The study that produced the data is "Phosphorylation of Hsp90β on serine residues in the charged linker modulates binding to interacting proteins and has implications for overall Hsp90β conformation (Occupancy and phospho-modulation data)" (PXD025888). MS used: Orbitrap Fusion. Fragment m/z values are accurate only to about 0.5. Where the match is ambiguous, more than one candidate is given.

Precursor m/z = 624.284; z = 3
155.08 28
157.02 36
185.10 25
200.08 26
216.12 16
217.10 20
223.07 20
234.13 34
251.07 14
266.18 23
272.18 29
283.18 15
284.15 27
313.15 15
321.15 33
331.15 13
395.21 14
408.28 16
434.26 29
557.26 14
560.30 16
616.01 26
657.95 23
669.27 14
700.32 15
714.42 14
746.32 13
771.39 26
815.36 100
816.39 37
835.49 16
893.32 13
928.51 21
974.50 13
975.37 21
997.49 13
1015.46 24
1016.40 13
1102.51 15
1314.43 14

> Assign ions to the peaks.
155.08 y1 +K(+8); 284.15 y2 +E; 560.30 y4 +FE; 746.32 y6 +AD; 975.37 y8 +ND; 1314.43 y11 +SDH; 657.95 y11²⁺; 714.42 y12²⁺ +I; 185.10 b2 +LA; 313.15 b3 +Q; 557.26 b5 +MI; 266.18 y2-H2O; 395.21 y3-H2O; 157.02 a2

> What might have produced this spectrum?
{"LAQMISDHNDADFEEK(+8)": "99%"}

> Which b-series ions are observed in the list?
b2, b3 and b5.

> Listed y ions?
y1, y2, y4, y6, y8, y11 and y12.